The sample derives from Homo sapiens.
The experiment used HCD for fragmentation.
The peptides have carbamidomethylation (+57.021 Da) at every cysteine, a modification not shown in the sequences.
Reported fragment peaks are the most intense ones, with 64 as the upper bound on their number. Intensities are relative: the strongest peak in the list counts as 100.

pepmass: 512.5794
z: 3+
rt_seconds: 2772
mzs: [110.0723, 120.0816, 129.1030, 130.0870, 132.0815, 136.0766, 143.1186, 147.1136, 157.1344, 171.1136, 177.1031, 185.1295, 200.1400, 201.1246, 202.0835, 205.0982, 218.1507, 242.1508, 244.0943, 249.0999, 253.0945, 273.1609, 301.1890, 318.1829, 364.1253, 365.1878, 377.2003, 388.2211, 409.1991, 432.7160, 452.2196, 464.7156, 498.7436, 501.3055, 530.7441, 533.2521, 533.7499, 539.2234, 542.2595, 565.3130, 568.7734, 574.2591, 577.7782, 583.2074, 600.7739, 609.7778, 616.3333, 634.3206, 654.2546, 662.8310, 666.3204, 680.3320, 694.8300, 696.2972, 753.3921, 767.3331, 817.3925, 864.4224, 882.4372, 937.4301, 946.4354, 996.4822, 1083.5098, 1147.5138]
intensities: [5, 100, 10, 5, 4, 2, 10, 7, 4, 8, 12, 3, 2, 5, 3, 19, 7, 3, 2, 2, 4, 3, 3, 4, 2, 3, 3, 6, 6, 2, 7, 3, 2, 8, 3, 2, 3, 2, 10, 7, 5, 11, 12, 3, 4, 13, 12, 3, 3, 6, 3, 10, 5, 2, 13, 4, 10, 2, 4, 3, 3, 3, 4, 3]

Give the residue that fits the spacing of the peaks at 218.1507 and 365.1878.
That is a gap of 147.0371, so it matches methionine (M) with oxidation (residue mass 147.0354).

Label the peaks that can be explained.
imm(H) (110.0723) | imm(F) (120.0816) | y1-H2O (129.1030) | y1-NH3 (130.0870) | internal-GL-CO (143.1186) | y1 (147.1136) | internal-LA-CO (157.1344) | internal-GL (171.1136) | a2 (177.1031) | internal-LA (185.1295) | y2-H2O (200.1400) | y2-NH3 (201.1246) | internal-SN (202.0835) | b2 (205.0982) | y2 (218.1507) | internal-GLA (242.1508) | internal-NE (244.0943) | internal-HD (253.0945) | y3-CH4SO (301.1890) | b3 (318.1829) | y3 (365.1878) | y7-CH4SO^2 (377.2003) | y4-CH4SO (388.2211) | y7^2 (409.1991) | y4 (452.2196) | y8-H2O^2 (464.7156) | y9-CH4SO^2 (498.7436) | y5-CH4SO (501.3055) | y9^2 (530.7441) | b10-H2O^2 (533.7499) | y10-CH4SO^2 (542.2595) | y10^2 (574.2591) | y11-CH4SO^2 (577.7782) | y11-H2O^2 (600.7739) | y11^2 (609.7778) | y6-CH4SO (616.3333) | y12-CH4SO^2 (634.3206) | y13-CH4SO^2 (662.8310) | y12^2 (666.3204) | y6 (680.3320) | y13^2 (694.8300) | y7-CH4SO (753.3921) | y7 (817.3925) | y8-CH4SO (882.4372) | y8 (946.4354) | y9-CH4SO (996.4822) | y10-CH4SO (1083.5098) | y10 (1147.5138)

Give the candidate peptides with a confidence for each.
FGLASNEHDLSM[+15.9949]AK
Assignment confidence: very high, 99%

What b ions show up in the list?
b2 and b3.

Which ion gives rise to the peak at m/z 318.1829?
Ion: b3. m/z: 318.1829. Corresponds to the first 3 residues (FGL), charge 1+.